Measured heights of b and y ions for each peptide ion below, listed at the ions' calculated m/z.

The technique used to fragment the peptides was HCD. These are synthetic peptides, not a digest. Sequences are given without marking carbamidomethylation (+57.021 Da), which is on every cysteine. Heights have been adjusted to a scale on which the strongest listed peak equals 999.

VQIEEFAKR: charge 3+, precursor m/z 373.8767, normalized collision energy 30
175.119	440	y1
187.629	20	y3^2
228.134	200	b2
261.163	130	y4^2
303.214	170	y2
325.685	90	y5^2
374.251	450	y3
390.206	160	y6^2
446.748	170	y7^2
521.319	649	y4
650.362	809	y5
779.405	999	y6
892.489	50	y7

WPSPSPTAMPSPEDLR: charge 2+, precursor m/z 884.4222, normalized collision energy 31
175.119	125	y1
284.139	125	b2
288.203	999	y2
371.171	562	b3
555.256	125	b5
607.298	187	y11^2
629.325	62	y5
699.340	375	y13^2
742.856	187	y14^2
791.383	437	y15^2
813.410	937	y7
944.451	312	y8
955.434	187	b9
1015.488	187	y9
1213.588	500	y11
1300.620	187	y12
1397.673	624	y13
1480.641	250	b14
1484.705	312	y14

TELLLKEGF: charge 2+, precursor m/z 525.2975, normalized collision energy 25
166.086	70	y1
223.108	40	y2
231.098	999	b2
344.182	400	b3
352.150	20	y3
353.710	10	y6^2
410.252	70	y7^2
457.266	120	b4
480.245	260	y4
570.350	30	b5
593.329	559	y5
706.413	539	y6
819.497	909	y7
827.487	30	b7
884.509	50	b8
948.540	30	y8

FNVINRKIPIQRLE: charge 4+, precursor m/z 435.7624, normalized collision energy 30
148.060	629	y1
261.145	110	y2
262.119	170	b2
378.224	589	y6^2
399.249	110	b10^3
417.246	150	y3
422.926	40	y10^3
434.766	50	y7^2
460.621	220	y11^3
493.644	450	y12^3
531.663	410	b13^3
545.304	679	y4
633.886	230	y10^2
658.388	200	y5
690.428	569	y11^2
739.962	60	y12^2
755.441	999	y6

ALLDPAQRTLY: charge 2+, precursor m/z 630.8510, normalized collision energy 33
182.081	60	y1
185.128	310	b2
295.165	20	y2
298.213	50	b3
413.239	50	b4
424.735	230	y7^2
552.314	40	y4
581.329	30	b6
680.373	50	y5
751.410	70	y6
848.462	999	y7
963.489	210	y8
966.537	30	b9
1076.573	110	y9
1079.621	10	b10

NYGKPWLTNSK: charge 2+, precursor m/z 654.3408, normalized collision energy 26
147.113	20	y1
234.145	50	y2
278.114	300	b2
335.135	90	b3
348.188	30	y3
449.235	40	y4
463.230	30	b4
487.277	30	y8^2
515.788	160	y9^2
562.320	30	y5
597.319	140	y10^2
748.399	20	y6
845.452	999	y7
859.446	60	b7
973.547	20	y8
1030.568	290	y9

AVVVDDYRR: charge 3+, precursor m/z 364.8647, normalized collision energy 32
171.113	260	b2
175.119	470	y1
247.645	999	y3^2
270.181	20	b3
305.159	500	y4^2
331.220	20	y2
362.672	170	y5^2
412.206	529	y6^2
461.741	869	y7^2
494.283	90	y3
511.275	60	y8^2
609.310	60	y4
724.337	80	y5
823.406	30	y6

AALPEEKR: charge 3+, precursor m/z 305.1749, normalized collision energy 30
143.081	110	b2
175.119	380	y1
303.214	270	y2
329.680	999	y5^2
386.222	30	y6^2
432.257	310	y3
561.299	559	y4
658.352	649	y5

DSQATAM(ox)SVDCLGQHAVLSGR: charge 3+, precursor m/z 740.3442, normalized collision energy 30
175.119	190	y1
203.066	190	b2
232.140	70	y2
319.172	330	y3
331.125	500	b3
370.214	70	y7^2
402.162	450	b4
432.257	450	y4
462.754	140	y9^2
503.210	70	b5
519.296	70	y10^2
531.325	290	y5
599.311	300	y11^2
602.362	280	y6
656.825	589	y12^2
706.359	260	y13^2
739.421	460	y7
749.875	959	y14^2
823.393	999	y15^2
858.911	899	y16^2
867.480	140	y8
909.435	869	y17^2
924.501	559	y9
944.954	480	y18^2
1197.616	240	y11
1312.643	310	y12
1498.743	50	y14